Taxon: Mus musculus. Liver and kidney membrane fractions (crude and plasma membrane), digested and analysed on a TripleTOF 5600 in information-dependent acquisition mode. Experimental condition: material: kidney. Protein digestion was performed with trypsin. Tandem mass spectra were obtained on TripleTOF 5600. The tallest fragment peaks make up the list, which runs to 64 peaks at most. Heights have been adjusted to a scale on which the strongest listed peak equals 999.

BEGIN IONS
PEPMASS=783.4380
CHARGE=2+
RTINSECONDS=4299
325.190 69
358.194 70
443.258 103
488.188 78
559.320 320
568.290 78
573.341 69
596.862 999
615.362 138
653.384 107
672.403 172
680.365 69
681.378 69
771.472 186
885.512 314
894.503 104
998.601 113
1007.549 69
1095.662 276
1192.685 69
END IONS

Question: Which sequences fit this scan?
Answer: (-17.03)-QVYPPINVLPSLSR
Certainty: 0.99

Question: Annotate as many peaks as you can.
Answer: 559.320 y5, 672.403 y6, 771.472 y7, 885.512 y8, 443.258 y8^2, 998.601 y9, 1095.662 y10, 1192.685 y11, 596.862 y11^2, 1007.549 b9

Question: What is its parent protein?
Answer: V-type proton ATPase subunit B, kidney isoform (Atp6v1b1, Q91YH6), residues 381 to 394.

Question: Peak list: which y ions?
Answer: y5, y6, y7, y8, y9, y10 and y11.

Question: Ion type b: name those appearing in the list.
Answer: b9.